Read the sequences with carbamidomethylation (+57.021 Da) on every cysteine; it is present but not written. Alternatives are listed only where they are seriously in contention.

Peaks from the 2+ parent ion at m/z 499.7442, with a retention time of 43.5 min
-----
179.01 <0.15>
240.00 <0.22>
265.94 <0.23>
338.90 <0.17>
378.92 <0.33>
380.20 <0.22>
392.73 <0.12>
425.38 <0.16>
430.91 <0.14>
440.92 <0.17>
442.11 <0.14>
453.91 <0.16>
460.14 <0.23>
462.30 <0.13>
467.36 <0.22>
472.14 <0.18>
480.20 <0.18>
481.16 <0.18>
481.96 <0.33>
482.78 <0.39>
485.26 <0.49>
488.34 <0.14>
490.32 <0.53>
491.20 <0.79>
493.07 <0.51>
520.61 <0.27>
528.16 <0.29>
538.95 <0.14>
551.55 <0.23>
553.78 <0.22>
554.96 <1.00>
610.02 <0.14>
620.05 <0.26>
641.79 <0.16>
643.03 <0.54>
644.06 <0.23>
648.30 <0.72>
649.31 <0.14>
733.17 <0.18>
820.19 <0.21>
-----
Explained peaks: y2 (265.94); y3 (378.92); y4 (538.95); y5 (610.02); b4 (460.14); b5 (620.05); b6 (733.17); b7 (820.19); precursor-H2O 2+ (490.32)
Proposed sequence: KFLACLSC
Match probability: 99%
Other contenders: nothing close
Modified residues: only the fixed ones
Molecular formula: C43H71N11O12S2
Theoretical neutral mass: 997.4725 Da
Intensity explained: 20%
Backbone bonds with an ion: 5 of 7
Neutral mass: 997.474 Da
Stretches of unproven order: K1-L3

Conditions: Peptides were generated by digestion with trypsin. For these spectra the fragmentation method was CID. MS2 resolution: low (0.5 m/z tolerance).